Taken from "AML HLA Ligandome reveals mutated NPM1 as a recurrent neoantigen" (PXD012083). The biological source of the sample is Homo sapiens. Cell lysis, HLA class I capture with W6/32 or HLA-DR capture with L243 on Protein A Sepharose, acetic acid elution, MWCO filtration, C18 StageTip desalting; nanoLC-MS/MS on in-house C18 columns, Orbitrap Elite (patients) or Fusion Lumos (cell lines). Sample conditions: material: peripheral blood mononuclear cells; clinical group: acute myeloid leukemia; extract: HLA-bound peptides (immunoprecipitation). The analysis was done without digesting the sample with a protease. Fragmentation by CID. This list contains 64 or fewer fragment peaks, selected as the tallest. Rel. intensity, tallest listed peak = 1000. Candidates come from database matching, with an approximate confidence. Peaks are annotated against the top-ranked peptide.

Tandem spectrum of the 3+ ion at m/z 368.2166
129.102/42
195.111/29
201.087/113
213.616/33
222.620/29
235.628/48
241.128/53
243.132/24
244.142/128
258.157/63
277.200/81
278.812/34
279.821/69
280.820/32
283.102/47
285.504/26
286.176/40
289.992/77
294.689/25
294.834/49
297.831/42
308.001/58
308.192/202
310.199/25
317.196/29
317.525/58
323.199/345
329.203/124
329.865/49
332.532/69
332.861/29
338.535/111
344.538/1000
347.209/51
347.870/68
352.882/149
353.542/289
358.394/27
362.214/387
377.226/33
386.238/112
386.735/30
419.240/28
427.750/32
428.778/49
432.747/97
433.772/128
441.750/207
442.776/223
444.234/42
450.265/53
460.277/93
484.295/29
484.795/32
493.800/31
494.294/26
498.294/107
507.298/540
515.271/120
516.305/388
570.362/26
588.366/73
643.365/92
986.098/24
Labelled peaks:
ion	m/z
y2-H2O	201.087
b3-H2O++	213.616
b3++	222.620
b2-NH3	241.128
b2	258.157
y5-NH3++	286.176
y5++	294.689
parent-H2O+++	362.214
b6-H2O++	377.226
b6++	386.238
b7-H2O++	433.772
b7++	442.776
b3	444.234
y4	460.277
b8-H2O++	498.294
b8++	507.298
b4	515.271
y5-H2O	570.362
y5	588.366
b5	643.365
Potential peptides:
  TRWAKKIEA (99%)
PTMs: none; Molecular formula: C50H83N15O13; Intensity explained: 34%; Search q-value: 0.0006; Protein match: Large ribosomal subunit protein eL14 (RPL14, P50914); Neutral mass: 1101.628 Da